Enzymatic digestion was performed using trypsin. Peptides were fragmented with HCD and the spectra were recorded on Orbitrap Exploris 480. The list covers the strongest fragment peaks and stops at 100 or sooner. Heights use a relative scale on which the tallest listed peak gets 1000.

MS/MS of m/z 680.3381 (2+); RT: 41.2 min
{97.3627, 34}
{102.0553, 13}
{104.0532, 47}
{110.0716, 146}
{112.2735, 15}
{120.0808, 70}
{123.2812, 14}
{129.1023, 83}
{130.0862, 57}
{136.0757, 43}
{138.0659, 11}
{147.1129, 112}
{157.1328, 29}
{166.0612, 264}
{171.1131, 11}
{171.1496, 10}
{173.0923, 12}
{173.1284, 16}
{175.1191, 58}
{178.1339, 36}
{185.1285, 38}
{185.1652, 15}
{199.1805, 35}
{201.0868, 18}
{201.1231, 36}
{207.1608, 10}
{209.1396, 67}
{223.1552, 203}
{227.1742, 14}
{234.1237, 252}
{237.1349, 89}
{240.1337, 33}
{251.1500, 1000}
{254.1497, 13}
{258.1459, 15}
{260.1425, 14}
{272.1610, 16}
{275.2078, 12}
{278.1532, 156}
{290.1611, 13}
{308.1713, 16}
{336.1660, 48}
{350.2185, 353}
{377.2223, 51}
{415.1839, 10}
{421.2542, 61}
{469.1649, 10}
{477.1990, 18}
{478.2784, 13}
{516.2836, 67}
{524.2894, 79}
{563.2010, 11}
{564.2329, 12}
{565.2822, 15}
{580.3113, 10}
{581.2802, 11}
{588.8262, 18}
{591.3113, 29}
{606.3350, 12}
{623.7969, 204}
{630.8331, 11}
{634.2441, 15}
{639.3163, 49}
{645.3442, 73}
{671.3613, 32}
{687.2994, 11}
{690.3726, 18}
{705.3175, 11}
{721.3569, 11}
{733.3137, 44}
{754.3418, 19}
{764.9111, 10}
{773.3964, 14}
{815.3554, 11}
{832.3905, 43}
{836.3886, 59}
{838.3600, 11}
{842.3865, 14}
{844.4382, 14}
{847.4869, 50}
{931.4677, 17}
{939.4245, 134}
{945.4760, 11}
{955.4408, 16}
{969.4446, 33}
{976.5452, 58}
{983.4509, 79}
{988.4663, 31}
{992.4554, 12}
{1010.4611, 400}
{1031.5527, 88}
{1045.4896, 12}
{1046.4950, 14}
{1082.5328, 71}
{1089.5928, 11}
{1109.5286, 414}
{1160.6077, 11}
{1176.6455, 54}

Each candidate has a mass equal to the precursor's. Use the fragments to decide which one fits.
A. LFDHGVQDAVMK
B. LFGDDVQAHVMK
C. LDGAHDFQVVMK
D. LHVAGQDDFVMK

D
b and y ions matched to peaks: 6 for A, 6 for B, 6 for C and 19 for D.

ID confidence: firm, 99%
Peak annotations:
- immonium M, 104.0532
- immonium H, 110.0716
- immonium F, 120.0808
- y1-H2O, 129.1023
- y1-NH3, 130.0862
- y1, 147.1129
- internal VA, 171.1131
- internal HV-CO, 209.1396
- a2, 223.1552
- internal HV, 237.1349
- b2, 251.1500
- y2-H2O, 260.1425
- y2, 278.1532
- internal HVA, 308.1713
- b3, 350.2185
- y3, 377.2223
- b4, 421.2542
- internal DDFV, 477.1990
- b5, 478.2784
- y4, 524.2894
- b6, 606.3350
- y11++, 623.7969
- y5, 639.3163
- b7, 721.3569
- y6, 754.3418
- b8, 836.3886
- y8, 939.4245
- b9, 983.4509
- y9-H2O, 992.4554
- y9, 1010.4611
- b10, 1082.5328
- y10, 1109.5286